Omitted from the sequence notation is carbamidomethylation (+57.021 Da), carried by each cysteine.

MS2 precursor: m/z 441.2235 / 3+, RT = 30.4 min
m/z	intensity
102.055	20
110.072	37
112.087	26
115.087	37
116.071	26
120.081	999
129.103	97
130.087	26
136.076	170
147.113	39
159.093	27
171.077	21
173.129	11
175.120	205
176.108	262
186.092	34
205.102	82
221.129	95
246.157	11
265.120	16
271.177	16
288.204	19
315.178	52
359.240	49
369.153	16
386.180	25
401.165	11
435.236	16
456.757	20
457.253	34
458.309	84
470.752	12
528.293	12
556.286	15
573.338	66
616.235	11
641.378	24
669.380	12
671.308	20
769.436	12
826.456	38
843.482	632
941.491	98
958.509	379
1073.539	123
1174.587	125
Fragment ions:
m/z 112.087: Imm-R-NH3
m/z 120.081: Imm-F
m/z 175.120: y1
m/z 221.129: a2
m/z 271.177: y2-NH3
m/z 288.204: y2
m/z 359.240: y3
m/z 386.180: int(N(deam)GGR)
m/z 458.309: y4
m/z 470.752: y9-H2O^2+
m/z 573.338: y5
m/z 769.436: y7-NH3
m/z 826.456: y8-NH3
m/z 843.482: y8
m/z 941.491: y9-NH3
m/z 958.509: y9
m/z 1073.539: y10
m/z 1174.587: y11
First choice: FTDN(deam)GGRDVALR
Confidence in the match: 99%
Could also be: none
PTMs: deamidation on N4 | Chemical formula: C55H88N18O20 | Calculated monoisotopic mass: 1320.6422 Da | Intensity explained: 72% | Bond coverage: 9 of 11 | Precursor neutral mass: 1320.649 Da | Order not fixed by the main ion series: G5-R7

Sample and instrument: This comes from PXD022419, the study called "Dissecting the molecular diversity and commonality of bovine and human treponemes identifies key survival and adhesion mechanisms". Experimental condition: material: cell pellet. Enzymatic digestion was performed using trypsin. The spectra were recorded on Q Exactive.